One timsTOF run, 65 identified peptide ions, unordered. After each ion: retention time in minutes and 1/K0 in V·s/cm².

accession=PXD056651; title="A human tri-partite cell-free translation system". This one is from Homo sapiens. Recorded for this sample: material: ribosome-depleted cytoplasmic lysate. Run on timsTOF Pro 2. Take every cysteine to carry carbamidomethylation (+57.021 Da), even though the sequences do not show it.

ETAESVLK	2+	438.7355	25.0	0.777
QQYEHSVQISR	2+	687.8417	21.3	0.994
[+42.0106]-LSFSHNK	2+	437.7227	10.2	0.779
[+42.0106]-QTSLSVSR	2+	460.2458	25.3	0.792
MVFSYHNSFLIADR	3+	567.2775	75.5	0.793
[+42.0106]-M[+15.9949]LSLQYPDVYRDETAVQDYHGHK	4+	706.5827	71.0	0.938
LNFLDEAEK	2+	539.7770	59.7	0.862
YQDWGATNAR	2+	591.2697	27.7	0.892
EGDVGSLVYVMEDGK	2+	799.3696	80.5	1.044
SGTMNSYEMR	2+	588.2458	25.9	0.885
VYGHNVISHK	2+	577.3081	11.4	0.878
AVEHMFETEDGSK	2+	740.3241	30.0	0.982
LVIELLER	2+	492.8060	77.9	0.843
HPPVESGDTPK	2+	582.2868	11.5	0.913
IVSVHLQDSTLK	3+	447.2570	47.0	0.827
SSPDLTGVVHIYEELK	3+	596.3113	89.0	0.894
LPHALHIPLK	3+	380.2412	49.7	0.729
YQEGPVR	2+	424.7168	15.1	0.755
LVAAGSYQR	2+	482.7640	22.0	0.818
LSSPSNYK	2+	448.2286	17.2	0.765
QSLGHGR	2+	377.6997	6.5	0.734
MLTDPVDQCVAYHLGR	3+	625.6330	67.9	0.880
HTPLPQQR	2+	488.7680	12.4	0.819
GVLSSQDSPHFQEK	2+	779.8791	35.3	1.049
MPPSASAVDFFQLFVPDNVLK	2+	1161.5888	105.5	1.269
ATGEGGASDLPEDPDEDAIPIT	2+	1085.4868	81.2	1.211
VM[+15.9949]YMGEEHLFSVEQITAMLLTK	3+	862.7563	104.6	0.956
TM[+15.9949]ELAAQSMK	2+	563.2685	24.8	0.872
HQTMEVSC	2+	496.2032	17.3	0.803
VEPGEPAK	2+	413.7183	11.4	0.714
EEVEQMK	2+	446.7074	13.9	0.769
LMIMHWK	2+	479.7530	54.9	0.824
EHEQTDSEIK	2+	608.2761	9.2	0.899
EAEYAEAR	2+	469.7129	12.9	0.806
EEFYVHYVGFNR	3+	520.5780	65.5	0.824
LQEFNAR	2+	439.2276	24.5	0.787
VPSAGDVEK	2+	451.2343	18.3	0.775
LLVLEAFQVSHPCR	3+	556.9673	80.4	0.846
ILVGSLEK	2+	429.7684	45.7	0.783
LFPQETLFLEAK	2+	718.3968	89.9	1.020
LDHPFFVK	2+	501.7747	49.2	0.871
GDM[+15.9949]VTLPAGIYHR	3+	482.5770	55.7	0.807
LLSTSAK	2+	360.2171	15.3	0.719
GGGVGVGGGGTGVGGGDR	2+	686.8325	23.4	0.953
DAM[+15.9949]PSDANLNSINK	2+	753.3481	36.5	0.980
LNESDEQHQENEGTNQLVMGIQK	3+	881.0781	50.4	0.956
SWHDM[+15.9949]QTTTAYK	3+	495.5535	19.8	0.778
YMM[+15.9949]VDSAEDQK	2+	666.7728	25.2	0.931
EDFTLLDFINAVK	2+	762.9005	105.2	1.021
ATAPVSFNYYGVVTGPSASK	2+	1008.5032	78.3	1.176
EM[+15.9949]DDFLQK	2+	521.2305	35.1	0.859
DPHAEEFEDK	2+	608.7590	18.6	0.902
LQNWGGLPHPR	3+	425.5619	47.6	0.727
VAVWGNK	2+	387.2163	29.9	0.700
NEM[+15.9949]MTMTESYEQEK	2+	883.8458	37.0	1.050
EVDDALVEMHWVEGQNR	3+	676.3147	75.5	0.918
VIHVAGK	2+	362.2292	11.5	0.717
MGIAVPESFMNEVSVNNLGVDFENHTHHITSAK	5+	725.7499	94.0	0.928
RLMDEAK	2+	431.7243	11.3	0.795
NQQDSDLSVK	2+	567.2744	18.4	0.893
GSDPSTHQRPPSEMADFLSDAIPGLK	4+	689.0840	89.2	0.839
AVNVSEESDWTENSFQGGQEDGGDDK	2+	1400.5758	59.9	1.284
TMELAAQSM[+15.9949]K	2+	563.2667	25.4	0.877
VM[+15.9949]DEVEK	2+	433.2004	10.4	0.801
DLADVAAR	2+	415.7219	33.7	0.761